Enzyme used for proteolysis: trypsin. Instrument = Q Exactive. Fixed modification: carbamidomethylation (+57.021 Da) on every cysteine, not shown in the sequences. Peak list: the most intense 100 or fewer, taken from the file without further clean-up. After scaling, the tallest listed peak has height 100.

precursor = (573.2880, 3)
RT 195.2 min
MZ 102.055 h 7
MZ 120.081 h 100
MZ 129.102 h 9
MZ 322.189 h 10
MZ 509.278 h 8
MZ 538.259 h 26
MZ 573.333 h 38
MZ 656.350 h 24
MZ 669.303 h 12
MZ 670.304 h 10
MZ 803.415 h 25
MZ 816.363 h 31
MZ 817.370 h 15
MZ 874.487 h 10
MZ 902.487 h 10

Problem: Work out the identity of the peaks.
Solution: 102.06 immonium E, 120.08 immonium F, 322.19 y(2)+, 509.28 b(5)+, 538.26 y(4)+, 656.35 b(6)+, 669.30 y(5)+, 670.30 y(5)+ 13C, 803.42 b(7)+, 816.36 y(6)+, 817.37 y(6)+ 13C, 874.49 a(8)+, 902.49 b(8)+

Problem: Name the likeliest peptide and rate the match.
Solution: RPPSAFFVFMSEFR [99%]

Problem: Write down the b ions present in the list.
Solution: b5, b6, b7 and b8.

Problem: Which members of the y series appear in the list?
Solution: y2, y4, y5 and y6.

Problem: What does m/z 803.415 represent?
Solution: Ion: b(7)+. m/z: 803.415. Corresponds to the first 7 residues (RPPSAFF), charge 1+.